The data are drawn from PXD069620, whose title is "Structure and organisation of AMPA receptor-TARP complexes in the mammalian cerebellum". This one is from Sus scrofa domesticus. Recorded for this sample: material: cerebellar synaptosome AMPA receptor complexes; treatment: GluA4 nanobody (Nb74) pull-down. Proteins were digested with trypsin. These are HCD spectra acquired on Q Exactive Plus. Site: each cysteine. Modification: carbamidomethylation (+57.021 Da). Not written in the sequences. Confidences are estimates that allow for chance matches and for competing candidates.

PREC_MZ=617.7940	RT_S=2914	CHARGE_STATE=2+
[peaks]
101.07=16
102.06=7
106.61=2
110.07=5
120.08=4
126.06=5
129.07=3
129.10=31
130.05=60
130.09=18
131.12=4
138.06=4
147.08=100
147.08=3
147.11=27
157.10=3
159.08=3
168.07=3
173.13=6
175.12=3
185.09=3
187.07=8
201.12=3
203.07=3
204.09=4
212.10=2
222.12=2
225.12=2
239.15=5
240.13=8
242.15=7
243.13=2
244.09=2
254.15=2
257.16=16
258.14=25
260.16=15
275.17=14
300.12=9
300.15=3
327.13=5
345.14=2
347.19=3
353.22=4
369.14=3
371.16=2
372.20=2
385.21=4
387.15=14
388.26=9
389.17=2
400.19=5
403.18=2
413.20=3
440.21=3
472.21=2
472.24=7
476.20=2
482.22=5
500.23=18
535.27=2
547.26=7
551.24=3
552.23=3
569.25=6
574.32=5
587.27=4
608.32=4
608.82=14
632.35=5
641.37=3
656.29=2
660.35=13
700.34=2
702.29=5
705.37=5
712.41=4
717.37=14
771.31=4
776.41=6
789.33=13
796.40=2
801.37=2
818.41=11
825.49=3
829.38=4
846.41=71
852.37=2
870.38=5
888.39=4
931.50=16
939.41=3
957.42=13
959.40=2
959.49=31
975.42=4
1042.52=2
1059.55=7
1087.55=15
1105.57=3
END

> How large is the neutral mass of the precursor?
First m/z − 1.00728, then × 2: 1233.573 Da.

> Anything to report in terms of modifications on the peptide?
Nope.

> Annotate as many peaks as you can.
147.08 = y1, 260.16 = y2, 347.19 = y3, 185.09 = b2, 387.15 = b4, 500.23 = b5, 587.27 = b6, 789.33 = b8, 888.39 = b9, 975.42 = b10, 129.07 = y1-18, 130.05 = y1-17, 242.15 = y2-18, 243.13 = y2-17, 369.14 = b4-18, 482.22 = b5-18, 569.25 = b6-18, 656.29 = b7-18, 771.31 = b8-18, 870.38 = b9-18, 957.42 = b10-18, 157.10 = a2, 472.24 = a5, 300.12 = internal PSD, 389.17 = internal SSDV, 403.18 = internal SDIS, 413.20 = internal PSDI, 101.07 = Imm-Q

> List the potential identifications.
SPSDISSDVSIQ
How sure: high, 99%

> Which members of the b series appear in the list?
b2, b4, b5, b6, b8, b9 and b10.

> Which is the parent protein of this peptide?
Voltage-dependent calcium channel gamma-7 subunit (CACNG7, A0A8D1XHI4), residues 300 to 311; number of other genes with the same peptide: 1.

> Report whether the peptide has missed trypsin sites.
No site was missed.

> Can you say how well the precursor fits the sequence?
Expected m/z 617.7935; deviation +0.8 ppm.